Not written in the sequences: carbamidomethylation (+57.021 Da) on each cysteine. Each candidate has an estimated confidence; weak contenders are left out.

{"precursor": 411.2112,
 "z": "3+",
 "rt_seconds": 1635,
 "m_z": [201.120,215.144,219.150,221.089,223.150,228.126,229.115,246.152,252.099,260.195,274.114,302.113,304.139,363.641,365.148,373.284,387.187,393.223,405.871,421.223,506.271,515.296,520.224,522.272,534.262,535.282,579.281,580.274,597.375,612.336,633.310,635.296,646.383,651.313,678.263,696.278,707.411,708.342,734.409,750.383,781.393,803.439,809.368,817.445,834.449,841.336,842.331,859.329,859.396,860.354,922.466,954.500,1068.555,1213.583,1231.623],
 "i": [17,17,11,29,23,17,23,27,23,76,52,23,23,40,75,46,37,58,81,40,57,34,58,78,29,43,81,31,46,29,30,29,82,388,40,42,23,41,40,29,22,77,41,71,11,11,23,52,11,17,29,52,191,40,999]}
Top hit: YGGHGYSHILK
Confidence: 0.99
PTMs: none | Chemical formula: C57H82N16O15 | Calculated mass: 1230.6146 Da | Precursor error: -2.3 ppm | Share of listed intensity explained: 46% | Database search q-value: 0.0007 | Order taken from the database: G5-Y6, S7-H8, L10-K11
Peak annotations: 221.09: b2 | 260.20: y2 | 373.28: y3 | 506.27: y9 2+ | 534.26: b10-H2O 2+ | 597.38: y5 | 817.45: y7 | 841.34: b8-H2O | 859.33: b8 | 954.50: y8 | 1068.56: y10 | 1231.62: p

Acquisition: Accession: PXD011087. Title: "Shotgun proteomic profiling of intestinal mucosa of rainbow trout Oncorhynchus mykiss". Sampled organism(s): Oncorhynchus mykiss. The sample: material: posterior intestinal mucosa; treatment: mock exposure (sterile tryptic soya broth); time: 3 days post exposure; extract: FASP tryptic digest. Digestion of the proteins employed trypsin. The instrument in this experiment was TripleTOF 5600.